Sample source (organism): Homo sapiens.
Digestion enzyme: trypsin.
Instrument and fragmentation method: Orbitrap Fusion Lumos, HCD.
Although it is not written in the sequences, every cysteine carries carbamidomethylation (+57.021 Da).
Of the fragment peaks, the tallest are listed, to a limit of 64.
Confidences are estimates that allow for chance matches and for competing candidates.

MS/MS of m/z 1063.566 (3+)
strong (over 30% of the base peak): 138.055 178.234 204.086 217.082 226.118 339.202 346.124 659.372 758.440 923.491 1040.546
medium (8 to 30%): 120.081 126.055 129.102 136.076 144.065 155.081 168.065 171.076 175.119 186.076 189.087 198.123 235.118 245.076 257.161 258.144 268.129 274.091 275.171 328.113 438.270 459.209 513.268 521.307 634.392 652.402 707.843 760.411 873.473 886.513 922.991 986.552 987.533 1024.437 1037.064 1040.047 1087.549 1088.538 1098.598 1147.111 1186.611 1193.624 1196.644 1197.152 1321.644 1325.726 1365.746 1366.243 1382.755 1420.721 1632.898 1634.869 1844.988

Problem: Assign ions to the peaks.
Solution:
| m/z | ion |
|---|---|
| 346.124 | b3 |
| 659.372 | y6 |
| 217.082 | b2 |
| 226.118 | int. PQ |
| 339.202 | int. LPQ |
| 758.440 | y7 |
| 923.491 | y17^2+i |
| 1040.546 | y19^2+i |
| 1366.243 | y25^2+i |
| 922.991 | y17^2 |
| 438.270 | int. PQLV |
| 1040.047 | y19^2 |
| 258.144 | y2-17 |
| 235.118 | int. PH |
| 275.171 | y2 |
| 1147.111 | y21^2 |
| 1197.152 | y22^2+i |
| 129.102 | y1-18 |
| 1632.898 | y15 |
| 873.473 | y8 |
| 1365.746 | y25^2 |
| 155.081 | int. GP |
| 257.161 | y2-18 |
| 1382.755 | y13 |
| 513.268 | int. PSTVQ |
| 986.552 | y9 |
| 459.209 | b4 |
| 189.087 | a2 |
| 652.402 | int. PQLVTL |
| 328.113 | b3-18 |
| 245.076 | int. DE |
| 1844.988 | y17 |
| 760.411 | y14^2 |
| 1325.726 | y12 |
| 198.123 | int. PQ-28 |
| 1196.644 | y22^2 |

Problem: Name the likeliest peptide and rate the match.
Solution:
#1 TDELPQLVTLPHPN[Deamidated]LHGPEILDVPSTVQK	strong

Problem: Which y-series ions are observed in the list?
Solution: y2, y6, y7, y8, y9, y12, y13, y14, y15, y17, y19, y21, y22 and y25.